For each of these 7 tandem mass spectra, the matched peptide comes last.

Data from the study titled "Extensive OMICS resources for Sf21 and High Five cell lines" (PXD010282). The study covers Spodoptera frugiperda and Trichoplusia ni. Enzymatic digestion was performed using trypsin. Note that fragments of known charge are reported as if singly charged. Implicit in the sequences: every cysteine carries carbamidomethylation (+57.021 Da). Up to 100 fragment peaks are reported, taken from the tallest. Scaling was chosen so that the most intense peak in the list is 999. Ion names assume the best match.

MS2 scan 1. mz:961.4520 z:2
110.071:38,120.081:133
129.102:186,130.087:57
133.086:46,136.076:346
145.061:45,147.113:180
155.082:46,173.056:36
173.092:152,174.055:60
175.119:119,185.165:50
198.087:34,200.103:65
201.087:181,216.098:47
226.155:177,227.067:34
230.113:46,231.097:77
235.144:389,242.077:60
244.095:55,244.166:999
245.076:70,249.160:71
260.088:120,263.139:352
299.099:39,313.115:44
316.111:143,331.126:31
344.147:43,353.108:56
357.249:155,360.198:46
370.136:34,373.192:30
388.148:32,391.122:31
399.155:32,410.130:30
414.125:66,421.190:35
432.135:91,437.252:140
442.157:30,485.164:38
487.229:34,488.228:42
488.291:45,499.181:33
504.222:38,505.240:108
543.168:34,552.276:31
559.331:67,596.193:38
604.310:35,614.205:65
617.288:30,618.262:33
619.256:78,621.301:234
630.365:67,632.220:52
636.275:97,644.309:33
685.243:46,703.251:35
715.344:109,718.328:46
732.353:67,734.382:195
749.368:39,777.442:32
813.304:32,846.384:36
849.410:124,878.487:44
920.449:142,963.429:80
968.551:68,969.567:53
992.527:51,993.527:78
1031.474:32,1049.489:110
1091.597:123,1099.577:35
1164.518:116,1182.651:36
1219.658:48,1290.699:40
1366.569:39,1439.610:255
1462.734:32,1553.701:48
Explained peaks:
| m/z | ion |
|---|---|
| 147.11 | y1 |
| 244.17 | y2 |
| 357.25 | y3 |
| 488.29 | y4 |
| 559.33 | y5 |
| 630.37 | y6 |
| 777.44 | y7 |
| 878.49 | y8 |
| 992.53 | y9 |
| 1091.60 | y10 |
| 1219.66 | y11 |
| 1290.70 | y12 |
| 1462.73 | y14 |
| 201.09 | b2 |
| 316.11 | b3 |
| 632.22 | b7 |
| 703.25 | b8 |
| 129.10 | y1-18 |
| 130.09 | y1-17 |
| 226.16 | y2-18 |
| 442.16 | b5-18 |
| 499.18 | b6-18 |
| 614.21 | b7-18 |
| 685.24 | b8-18 |
| 813.30 | b9-18 |
| 173.09 | a2 |
| 242.08 | DGS-18 internal |
| 244.10 | GDA internal |
| 260.09 | DGS internal |
| 331.13 | SGDA internal |
| 421.19 | FAAM internal |
| 120.08 | imm(F) |
Top candidate: AEDGSGDAQVNTFAAMIPK
Assignment confidence: 99%

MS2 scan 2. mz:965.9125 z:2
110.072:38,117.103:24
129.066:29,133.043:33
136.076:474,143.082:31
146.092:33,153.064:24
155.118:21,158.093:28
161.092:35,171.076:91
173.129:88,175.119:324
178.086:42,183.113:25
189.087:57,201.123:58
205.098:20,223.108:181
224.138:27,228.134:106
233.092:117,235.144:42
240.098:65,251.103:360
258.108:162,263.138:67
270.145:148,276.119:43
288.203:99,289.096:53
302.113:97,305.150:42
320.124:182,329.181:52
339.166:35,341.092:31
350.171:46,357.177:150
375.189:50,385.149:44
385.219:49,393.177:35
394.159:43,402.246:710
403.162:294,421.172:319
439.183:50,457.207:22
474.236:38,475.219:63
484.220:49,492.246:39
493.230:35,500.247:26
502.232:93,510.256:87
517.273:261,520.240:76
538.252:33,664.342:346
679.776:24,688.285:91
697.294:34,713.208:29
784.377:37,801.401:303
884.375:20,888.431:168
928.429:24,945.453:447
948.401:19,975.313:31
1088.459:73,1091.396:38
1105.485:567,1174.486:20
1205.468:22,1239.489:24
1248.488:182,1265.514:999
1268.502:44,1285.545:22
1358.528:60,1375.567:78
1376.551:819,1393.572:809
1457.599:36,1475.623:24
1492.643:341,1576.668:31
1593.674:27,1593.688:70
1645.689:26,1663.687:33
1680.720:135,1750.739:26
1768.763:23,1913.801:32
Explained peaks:
| m/z | ion |
|---|---|
| 175.12 | y1 |
| 288.20 | y2 |
| 402.25 | y3 |
| 517.27 | y4 |
| 664.34 | y5 |
| 801.40 | y6 |
| 888.43 | y7 |
| 945.45 | y8 |
| 1105.49 | y9 |
| 1265.51 | y10 |
| 1393.57 | y11 |
| 697.29 | y11^2 |
| 1492.64 | y12 |
| 1593.69 | y13 |
| 1680.72 | y14 |
| 884.38 | y15^2 |
| 251.10 | b2 |
| 439.18 | b4 |
| 538.25 | b5 |
| 158.09 | y1-17 |
| 385.22 | y3-17 |
| 500.25 | y4-17 |
| 784.38 | y6-17 |
| 928.43 | y8-17 |
| 1088.46 | y9-17 |
| 1248.49 | y10-17 |
| 1375.57 | y11-18 |
| 1376.55 | y11-17 |
| 688.29 | y11-18^2 |
| 1475.62 | y12-17 |
| 1576.67 | y13-17 |
| 1663.69 | y14-17 |
| 1750.74 | y15-17 |
| 233.09 | b2-18 |
| 320.12 | b3-18 |
| 421.17 | b4-18 |
| 520.24 | b5-18 |
| 223.11 | a2 |
| 510.26 | a5 |
| 161.09 | ST-28 internal |
| 171.08 | ST-18 internal |
| 173.13 | TV-28 internal |
| 183.11 | TV-18 internal |
| 189.09 | ST internal |
| 201.12 | TV internal |
| 228.13 | VQ internal |
| 258.11 | SST-18 internal |
| 276.12 | SST internal |
| 289.10 | QC internal |
| 329.18 | TVQ internal |
| 375.19 | SSTV internal |
| 110.07 | imm(H) |
| 133.04 | imm(C(cam)) |
| 136.08 | imm(Y) |
Top candidate: YSSTVQCCGSHFDNLR
Assignment confidence: 99%

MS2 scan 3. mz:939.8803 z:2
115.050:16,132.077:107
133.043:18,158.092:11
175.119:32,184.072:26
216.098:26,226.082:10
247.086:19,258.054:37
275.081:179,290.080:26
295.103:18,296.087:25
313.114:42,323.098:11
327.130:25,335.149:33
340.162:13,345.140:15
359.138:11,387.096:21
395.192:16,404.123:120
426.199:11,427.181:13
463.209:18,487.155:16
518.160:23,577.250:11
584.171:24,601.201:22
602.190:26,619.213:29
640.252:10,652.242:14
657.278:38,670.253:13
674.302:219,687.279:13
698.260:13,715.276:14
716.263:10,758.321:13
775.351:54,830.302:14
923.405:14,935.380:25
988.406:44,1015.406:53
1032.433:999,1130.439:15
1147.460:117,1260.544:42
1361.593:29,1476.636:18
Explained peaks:
| m/z | ion |
|---|---|
| 175.12 | y1 |
| 335.15 | y2 |
| 463.21 | y3 |
| 577.25 | y4 |
| 674.30 | y5 |
| 775.35 | y6 |
| 935.38 | y7 |
| 1032.43 | y8 |
| 1147.46 | y9 |
| 1260.54 | y10 |
| 1361.59 | y11 |
| 275.08 | b2 |
| 404.12 | b3 |
| 619.21 | b5 |
| 158.09 | y1-17 |
| 657.28 | y5-17 |
| 758.32 | y6-17 |
| 1015.41 | y8-17 |
| 1130.44 | y9-17 |
| 258.05 | b2-17 |
| 387.10 | b3-17 |
| 601.20 | b5-18 |
| 602.19 | b5-17 |
| 715.28 | b6-17 |
| 830.30 | b7-17 |
| 247.09 | a2 |
| 216.10 | NT internal |
| 290.08 | CE internal |
| 327.13 | ENT-18 internal |
| 340.16 | PNQ internal |
| 345.14 | ENT internal |
| 359.14 | PCT internal |
| 133.04 | imm(C(cam)) |
Top candidate: NCENTLDPCTPNQCR
Assignment confidence: 99%

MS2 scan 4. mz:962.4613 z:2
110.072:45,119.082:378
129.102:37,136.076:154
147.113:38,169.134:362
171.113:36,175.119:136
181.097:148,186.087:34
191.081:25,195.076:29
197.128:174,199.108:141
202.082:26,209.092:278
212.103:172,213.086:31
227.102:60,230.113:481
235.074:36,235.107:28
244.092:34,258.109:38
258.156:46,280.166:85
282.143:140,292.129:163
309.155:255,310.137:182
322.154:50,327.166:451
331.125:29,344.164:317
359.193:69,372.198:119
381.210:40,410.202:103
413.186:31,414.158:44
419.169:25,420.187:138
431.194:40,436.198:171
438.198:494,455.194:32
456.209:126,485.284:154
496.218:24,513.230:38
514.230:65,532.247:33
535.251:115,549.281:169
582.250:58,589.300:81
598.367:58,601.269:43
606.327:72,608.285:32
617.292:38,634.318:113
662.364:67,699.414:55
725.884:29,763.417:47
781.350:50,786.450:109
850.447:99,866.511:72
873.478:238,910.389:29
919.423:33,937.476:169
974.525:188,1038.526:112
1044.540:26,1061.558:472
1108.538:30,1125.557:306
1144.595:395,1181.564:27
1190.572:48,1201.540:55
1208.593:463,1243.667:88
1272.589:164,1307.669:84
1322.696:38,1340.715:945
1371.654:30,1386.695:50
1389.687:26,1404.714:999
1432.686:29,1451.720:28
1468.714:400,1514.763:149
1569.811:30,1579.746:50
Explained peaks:
| m/z | ion |
|---|---|
| 175.12 | y1 |
| 322.15 | y2 |
| 436.20 | y3 |
| 549.28 | y4 |
| 662.36 | y5 |
| 763.42 | y6 |
| 850.45 | y7 |
| 937.48 | y8 |
| 1038.53 | y9 |
| 1125.56 | y10 |
| 1272.59 | y11 |
| 1371.65 | y12 |
| 1468.71 | y13 |
| 227.10 | b2 |
| 456.21 | b4 |
| 258.16 | y2-64 |
| 372.20 | y3-64 |
| 419.17 | y3-17 |
| 485.28 | y4-64 |
| 598.37 | y5-64 |
| 699.41 | y6-64 |
| 786.45 | y7-64 |
| 873.48 | y8-64 |
| 974.53 | y9-64 |
| 1061.56 | y10-64 |
| 1108.54 | y10-17 |
| 1208.59 | y11-64 |
| 1307.67 | y12-64 |
| 1404.71 | y13-64 |
| 1579.75 | y14-17 |
| 209.09 | b2-18 |
| 310.14 | b3-18 |
| 438.20 | b4-18 |
| 535.25 | b5-18 |
| 634.32 | b6-18 |
| 781.35 | b7-18 |
| 199.11 | a2 |
| 309.16 | PTQ-18 internal |
| 327.17 | PTQ internal |
| 344.16 | PVM[+15.9949] internal |
| 431.19 | PVM[+15.9949]S internal |
| 532.25 | PVM[+15.9949]ST internal |
Top candidate: EPTQPVM[+15.9949]STSSTILNM[+15.9949]R
Assignment confidence: 99%

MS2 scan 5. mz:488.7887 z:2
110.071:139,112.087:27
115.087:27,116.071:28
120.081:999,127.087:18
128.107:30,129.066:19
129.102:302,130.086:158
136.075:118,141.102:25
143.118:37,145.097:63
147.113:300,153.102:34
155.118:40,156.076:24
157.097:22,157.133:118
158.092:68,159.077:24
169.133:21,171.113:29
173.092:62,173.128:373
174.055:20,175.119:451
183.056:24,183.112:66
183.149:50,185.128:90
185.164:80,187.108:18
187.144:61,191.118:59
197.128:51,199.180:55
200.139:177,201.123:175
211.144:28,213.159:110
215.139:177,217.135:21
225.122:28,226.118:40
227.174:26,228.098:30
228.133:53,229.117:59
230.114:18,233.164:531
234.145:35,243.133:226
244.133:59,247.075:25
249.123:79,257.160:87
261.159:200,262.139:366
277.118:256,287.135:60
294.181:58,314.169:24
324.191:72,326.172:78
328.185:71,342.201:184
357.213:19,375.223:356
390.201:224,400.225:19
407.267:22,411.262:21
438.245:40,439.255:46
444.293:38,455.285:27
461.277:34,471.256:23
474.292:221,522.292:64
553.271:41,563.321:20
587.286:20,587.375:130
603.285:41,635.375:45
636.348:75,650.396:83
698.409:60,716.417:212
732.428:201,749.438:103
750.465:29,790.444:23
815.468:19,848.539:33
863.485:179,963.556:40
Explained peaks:
| m/z | ion |
|---|---|
| 147.11 | y1 |
| 262.14 | y2 |
| 375.22 | y3 |
| 474.29 | y4 |
| 587.38 | y5 |
| 716.42 | y6 |
| 863.49 | y7 |
| 261.16 | b2 |
| 390.20 | b3 |
| 129.10 | y1-18 |
| 130.09 | y1-17 |
| 357.21 | y3-18 |
| 698.41 | y6-18 |
| 233.16 | a2 |
| 185.16 | IV-28 internal |
| 201.12 | LD-28 internal |
| 213.16 | IV internal |
| 215.14 | EI-28 internal |
| 225.12 | EI-18 internal |
| 229.12 | LD internal |
| 243.13 | EI internal |
| 249.12 | FE-28 internal |
| 277.12 | FE internal |
| 324.19 | EIV-18 internal |
| 328.19 | VLD internal |
| 342.20 | EIV internal |
| 455.29 | EIVL internal |
| 120.08 | imm(F) |
Top candidate: IFEIVLDK
Assignment confidence: 99%

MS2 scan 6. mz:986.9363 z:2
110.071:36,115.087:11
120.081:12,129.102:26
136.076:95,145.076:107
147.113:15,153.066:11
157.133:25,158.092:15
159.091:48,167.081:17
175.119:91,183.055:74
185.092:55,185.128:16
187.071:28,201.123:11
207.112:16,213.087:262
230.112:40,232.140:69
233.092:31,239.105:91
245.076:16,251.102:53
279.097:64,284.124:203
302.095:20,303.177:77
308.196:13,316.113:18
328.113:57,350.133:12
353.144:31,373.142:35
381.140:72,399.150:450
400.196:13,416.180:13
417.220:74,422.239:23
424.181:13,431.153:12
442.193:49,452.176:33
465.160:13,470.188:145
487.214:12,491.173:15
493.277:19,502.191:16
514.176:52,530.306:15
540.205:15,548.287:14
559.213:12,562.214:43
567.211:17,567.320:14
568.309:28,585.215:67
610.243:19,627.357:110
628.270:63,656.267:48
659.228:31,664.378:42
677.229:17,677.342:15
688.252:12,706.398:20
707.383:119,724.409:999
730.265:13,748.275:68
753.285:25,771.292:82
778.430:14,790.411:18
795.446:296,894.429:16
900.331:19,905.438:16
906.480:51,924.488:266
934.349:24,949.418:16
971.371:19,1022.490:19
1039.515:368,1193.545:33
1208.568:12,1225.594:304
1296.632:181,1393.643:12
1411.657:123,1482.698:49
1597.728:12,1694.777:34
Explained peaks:
| m/z | ion |
|---|---|
| 175.12 | y1 |
| 232.14 | y2 |
| 303.18 | y3 |
| 417.22 | y4 |
| 530.31 | y5 |
| 627.36 | y6 |
| 724.41 | y7 |
| 795.45 | y8 |
| 924.49 | y9 |
| 1039.52 | y10 |
| 1225.59 | y11 |
| 1296.63 | y12 |
| 1411.66 | y13 |
| 1482.70 | y14 |
| 1597.73 | y15 |
| 1694.78 | y16 |
| 279.10 | b2 |
| 491.17 | b4 |
| 562.21 | b5 |
| 748.28 | b7 |
| 934.35 | b8 |
| 158.09 | y1-17 |
| 400.20 | y4-17 |
| 707.38 | y7-17 |
| 906.48 | y9-18 |
| 1022.49 | y10-17 |
| 1208.57 | y11-17 |
| 1393.64 | y13-18 |
| 659.23 | b6-18 |
| 730.27 | b7-18 |
| 251.10 | a2 |
| 185.09 | DP-28 internal |
| 187.07 | DA internal |
| 213.09 | DP internal |
| 245.08 | DE internal |
| 284.12 | PDA internal |
| 308.20 | PPL internal |
| 316.11 | DEA internal |
| 328.11 | DPD internal |
| 399.15 | DPDA internal |
| 422.24 | PPLN internal |
| 431.15 | WDE internal |
| 470.19 | PDADA internal |
| 493.28 | PPLNA internal |
| 502.19 | AWDE internal |
| 656.27 | PDADAW internal |
| 136.08 | imm(Y) |
| 159.09 | imm(W) |
Top candidate: YDPDADAWDEAPPLNAGR
Assignment confidence: 99%

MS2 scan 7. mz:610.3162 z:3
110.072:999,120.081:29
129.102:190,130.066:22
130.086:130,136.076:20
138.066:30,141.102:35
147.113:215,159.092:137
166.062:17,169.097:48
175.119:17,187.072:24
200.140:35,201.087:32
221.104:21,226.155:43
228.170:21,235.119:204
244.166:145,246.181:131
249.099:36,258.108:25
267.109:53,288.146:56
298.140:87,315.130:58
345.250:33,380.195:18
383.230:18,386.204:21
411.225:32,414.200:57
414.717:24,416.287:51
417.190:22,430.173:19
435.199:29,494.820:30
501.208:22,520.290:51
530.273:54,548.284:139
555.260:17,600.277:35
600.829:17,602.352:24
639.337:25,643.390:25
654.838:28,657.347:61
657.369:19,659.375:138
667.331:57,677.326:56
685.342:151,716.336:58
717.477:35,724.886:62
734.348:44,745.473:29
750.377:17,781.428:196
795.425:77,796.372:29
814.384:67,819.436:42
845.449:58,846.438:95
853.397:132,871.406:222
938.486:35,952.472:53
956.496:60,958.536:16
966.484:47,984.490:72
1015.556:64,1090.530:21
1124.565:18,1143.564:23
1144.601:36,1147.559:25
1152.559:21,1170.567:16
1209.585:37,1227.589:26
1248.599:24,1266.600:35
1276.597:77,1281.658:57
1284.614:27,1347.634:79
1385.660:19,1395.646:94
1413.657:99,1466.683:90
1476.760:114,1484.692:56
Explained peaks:
| m/z | ion |
|---|---|
| 147.11 | y1 |
| 246.18 | y2 |
| 345.25 | y3 |
| 416.29 | y4 |
| 602.35 | y6 |
| 659.38 | y7 |
| 845.45 | y8 |
| 958.54 | y9 |
| 1015.56 | y10 |
| 1144.60 | y11 |
| 1281.66 | y12 |
| 846.44 | y16^2 |
| 235.12 | b2 |
| 435.20 | b4 |
| 548.28 | b5 |
| 685.34 | b6 |
| 814.38 | b7 |
| 871.41 | b8 |
| 984.49 | b9 |
| 1170.57 | b10 |
| 1227.59 | b11 |
| 1284.61 | b12 |
| 1413.66 | b13 |
| 1484.69 | b14 |
| 129.10 | y1-18 |
| 130.09 | y1-17 |
| 228.17 | y2-18 |
| 414.72 | y8-17^2 |
| 288.15 | b3-18 |
| 417.19 | b4-18 |
| 530.27 | b5-18 |
| 667.33 | b6-18 |
| 796.37 | b7-18 |
| 853.40 | b8-18 |
| 966.48 | b9-18 |
| 1152.56 | b10-18 |
| 1209.59 | b11-18 |
| 1266.60 | b12-18 |
| 1395.65 | b13-18 |
| 1466.68 | b14-18 |
| 520.29 | a5 |
| 657.35 | a6 |
| 956.50 | a9 |
| 1385.66 | a13 |
| 141.10 | PA-28 internal |
| 169.10 | PA internal |
| 187.07 | EG internal |
| 201.09 | AE internal |
| 249.10 | HE-18 internal |
| 258.11 | GEA internal |
| 267.11 | HE internal |
| 298.14 | PAE internal |
| 315.13 | GGEA internal |
| 380.20 | EIH internal |
| 411.23 | PAEI internal |
| 430.17 | WGGE internal |
| 677.33 | PAEIHE internal |
| 110.07 | imm(H) |
| 159.09 | imm(W) |
Top candidate: HPAEIHEGLWGGEAVVK
Assignment confidence: 99%